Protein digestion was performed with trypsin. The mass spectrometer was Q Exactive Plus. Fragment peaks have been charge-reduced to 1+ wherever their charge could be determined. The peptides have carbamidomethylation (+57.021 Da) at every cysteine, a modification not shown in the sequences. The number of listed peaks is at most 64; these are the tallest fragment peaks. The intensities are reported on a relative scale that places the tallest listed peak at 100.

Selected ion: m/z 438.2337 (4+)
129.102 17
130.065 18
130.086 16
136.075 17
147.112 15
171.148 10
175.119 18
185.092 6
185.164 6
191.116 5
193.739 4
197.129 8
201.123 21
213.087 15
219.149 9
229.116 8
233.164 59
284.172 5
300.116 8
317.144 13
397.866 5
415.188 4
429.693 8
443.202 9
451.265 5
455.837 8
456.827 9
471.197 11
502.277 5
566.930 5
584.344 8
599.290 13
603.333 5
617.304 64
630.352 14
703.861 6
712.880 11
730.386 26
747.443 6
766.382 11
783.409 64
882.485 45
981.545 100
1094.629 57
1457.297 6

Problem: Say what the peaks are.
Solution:
y1 +R 175.119
y6 783.409
y7 +V 882.485
y8 +V 981.545
y9 +I 1094.629
y12 2+ +DSQ 712.880
b2 +VE 229.116
y6-NH3 766.382
y10-NH3 2+ 603.333
a2 201.123
internal-PD-CO 185.092
internal-VP 197.129
internal-PD 213.087
internal-PDS 300.116

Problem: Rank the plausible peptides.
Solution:
- VEPDSQIVVPERPER 0.99

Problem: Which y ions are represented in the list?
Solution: y1, y6, y7, y8, y9 and y12.